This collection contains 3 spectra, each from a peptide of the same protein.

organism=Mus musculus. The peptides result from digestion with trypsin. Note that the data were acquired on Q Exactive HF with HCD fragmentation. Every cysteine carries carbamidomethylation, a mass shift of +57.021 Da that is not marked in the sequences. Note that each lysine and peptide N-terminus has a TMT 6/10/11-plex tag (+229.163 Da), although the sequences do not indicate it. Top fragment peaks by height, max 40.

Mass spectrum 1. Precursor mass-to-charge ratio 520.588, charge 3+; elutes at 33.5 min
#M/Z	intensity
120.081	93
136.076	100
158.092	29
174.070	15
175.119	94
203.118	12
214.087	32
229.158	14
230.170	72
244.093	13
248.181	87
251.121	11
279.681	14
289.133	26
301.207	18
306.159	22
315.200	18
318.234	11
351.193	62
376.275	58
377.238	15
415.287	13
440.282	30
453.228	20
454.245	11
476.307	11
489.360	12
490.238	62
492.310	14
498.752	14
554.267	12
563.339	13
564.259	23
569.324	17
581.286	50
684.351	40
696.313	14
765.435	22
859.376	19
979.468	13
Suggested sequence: AREDYDQFMR (99%)
Labelled peaks: 120.081 (imm(F)); 136.076 (imm(Y)); 158.092 (y1-NH3); 175.119 (y1); 229.158 (b2++); 230.170 (whole tag); 244.093 (DQ internal); 289.133 (y2-NH3); 301.207 (b1); 306.159 (y2); 351.193 (b4++); 440.282 (b2-NH3); 453.228 (y3); 490.238 (b6++); 554.267 (b7++); 564.259 (y4-NH3); 569.324 (b3-NH3); 581.286 (y4); 684.351 (b4-NH3); 696.313 (y5); 859.376 (y6); 979.468 (b6)

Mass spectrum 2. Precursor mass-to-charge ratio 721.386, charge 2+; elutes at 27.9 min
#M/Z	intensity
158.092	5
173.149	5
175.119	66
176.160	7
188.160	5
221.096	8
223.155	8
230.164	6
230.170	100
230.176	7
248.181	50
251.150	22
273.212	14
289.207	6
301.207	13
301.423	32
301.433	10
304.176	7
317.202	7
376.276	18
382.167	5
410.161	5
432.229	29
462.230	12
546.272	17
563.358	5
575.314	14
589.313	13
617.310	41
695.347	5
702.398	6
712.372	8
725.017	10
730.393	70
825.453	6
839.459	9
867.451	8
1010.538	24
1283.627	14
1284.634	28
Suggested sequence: SDNALHLASER (99%)
Labelled peaks: 158.092 (y1-NH3); 175.119 (y1); 223.155 (LH-CO internal); 230.170 (whole tag); 251.150 (LH internal); 289.207 (a1); 317.202 (b1); 432.229 (b2); 462.230 (y4); 546.272 (b3); 575.314 (y5); 589.313 (a4); 617.310 (b4); 695.347 (y6-NH3); 702.398 (a5); 712.372 (y6); 730.393 (b5); 825.453 (y7); 839.459 (a6); 867.451 (b6); 1010.538 (y9)

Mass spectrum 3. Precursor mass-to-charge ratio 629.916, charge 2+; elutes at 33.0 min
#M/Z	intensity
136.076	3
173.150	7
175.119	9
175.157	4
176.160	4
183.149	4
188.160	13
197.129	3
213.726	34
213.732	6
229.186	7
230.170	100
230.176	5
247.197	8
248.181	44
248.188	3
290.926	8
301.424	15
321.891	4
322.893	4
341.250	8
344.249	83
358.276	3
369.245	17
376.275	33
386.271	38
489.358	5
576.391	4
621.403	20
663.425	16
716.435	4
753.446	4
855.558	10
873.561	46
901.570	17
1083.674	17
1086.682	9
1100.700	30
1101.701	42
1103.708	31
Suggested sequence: RPLSSLK (99%)
Labelled peaks: 230.170 (whole tag); 358.276 (a1); 376.275 (y1); 386.271 (b1); 489.358 (y2); 576.391 (y3); 621.403 (prec-NH3++); 663.425 (y4); 753.446 (b5-NH3); 873.561 (y6)

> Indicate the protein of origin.
Prickle-like protein 2 (Prickle2, Q80Y24).

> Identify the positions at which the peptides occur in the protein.
RPLSSLK (523-529), SDNALHLASER (696-706), AREDYDQFMR (720-729).

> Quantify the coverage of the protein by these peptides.
28/845 residues (3%).